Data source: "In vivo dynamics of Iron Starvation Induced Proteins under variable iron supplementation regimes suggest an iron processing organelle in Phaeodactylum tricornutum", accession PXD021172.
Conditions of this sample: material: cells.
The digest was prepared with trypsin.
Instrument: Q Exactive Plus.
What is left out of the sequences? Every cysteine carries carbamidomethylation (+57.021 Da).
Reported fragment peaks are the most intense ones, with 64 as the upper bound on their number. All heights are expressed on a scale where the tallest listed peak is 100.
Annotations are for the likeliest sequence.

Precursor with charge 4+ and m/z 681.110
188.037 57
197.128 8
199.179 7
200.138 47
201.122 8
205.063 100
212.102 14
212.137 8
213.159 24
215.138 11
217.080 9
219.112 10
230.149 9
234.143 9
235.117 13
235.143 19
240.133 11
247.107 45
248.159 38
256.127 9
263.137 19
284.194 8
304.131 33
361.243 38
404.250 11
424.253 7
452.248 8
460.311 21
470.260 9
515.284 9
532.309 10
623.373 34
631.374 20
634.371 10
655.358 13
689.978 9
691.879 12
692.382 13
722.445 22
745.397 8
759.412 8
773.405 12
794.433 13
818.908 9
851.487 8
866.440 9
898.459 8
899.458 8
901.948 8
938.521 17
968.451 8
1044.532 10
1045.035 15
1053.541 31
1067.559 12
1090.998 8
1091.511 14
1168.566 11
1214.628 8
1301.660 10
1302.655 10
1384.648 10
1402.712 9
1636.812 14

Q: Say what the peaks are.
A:
y2 248.159
y3 361.243
y4 460.311
y5 623.373
y6 722.445
y7 851.487
y8 938.521
y9 1067.559
y10 1214.628
y11 1301.660
y12 1402.712
y14 1636.812
y14++ 818.908
y19++ 1053.541
y20+++ 745.397
b2 205.063
b3 304.131
y2-H2O 230.149
y19-H2O++ 1044.532
y19-NH3++ 1045.035
b3-CH4SO 240.133
b5-CH4SO 424.253
internal-TI-H2O 197.128
internal-AK 200.138
internal-VL 213.159
internal-TI 215.138
internal-ES 217.080
internal-PH 235.117
internal-VY-CO 235.143
internal-PGT 256.127
internal-VY 263.137
internal-VLA 284.194
internal-PGTIT 470.260
y11 isotope 1302.655

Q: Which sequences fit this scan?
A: GM[+15.9949]VLAKPGTITPHTSFESEVYVLTK
How sure: 0.99